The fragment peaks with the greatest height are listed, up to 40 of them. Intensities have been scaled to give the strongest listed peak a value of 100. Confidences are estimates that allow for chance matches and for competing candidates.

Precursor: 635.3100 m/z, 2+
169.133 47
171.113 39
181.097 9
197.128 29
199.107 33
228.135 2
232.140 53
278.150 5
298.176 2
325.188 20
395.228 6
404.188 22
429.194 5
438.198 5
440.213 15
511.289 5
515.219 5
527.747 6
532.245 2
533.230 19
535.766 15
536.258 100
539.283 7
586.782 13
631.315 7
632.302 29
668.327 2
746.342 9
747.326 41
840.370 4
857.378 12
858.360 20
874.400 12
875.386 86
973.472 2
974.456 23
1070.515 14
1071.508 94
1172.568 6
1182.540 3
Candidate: PTPVQDVQ(deam)GDGR - probable, 90%
Modifications: deamidation on Q8; Chemical formula: C52H84N16O21; From protein: Platelet-activating factor acetylhydrolase IB subunit alpha1 (PAFAH1B3, Q15102); Protein positions: 11-22; Taxon: Homo sapiens; Observed mass: 1268.605 Da
Matched peaks: 232.140: y2; 404.188: y4; 533.230: y5; 632.302: y6; 747.326: y7; 875.386: y8; 438.198: y8++; 974.456: y9; 1071.508: y10; 536.258: y10++; 1172.568: y11; 586.782: y11++; 199.107: b2; 395.228: b4; 515.219: y5-H2O; 857.378: y8-H2O; 858.360: y8-NH3; 429.194: y8-H2O++; 527.747: y10-NH3++; 181.097: b2-H2O; 278.150: b3-H2O; 171.113: a2; 169.133: int. PV-CO; 197.128: int. PV; 228.135: int. VQ; 298.176: int. TPV; 325.188: int. PVQ; 440.213: int. PVQD; 539.283: int. PVQDV; 668.327: int. PVQDVQ(deam)

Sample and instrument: Organism of origin: Homo sapiens. Protein digestion was performed with trypsin. The technique used to fragment the peptides was HCD.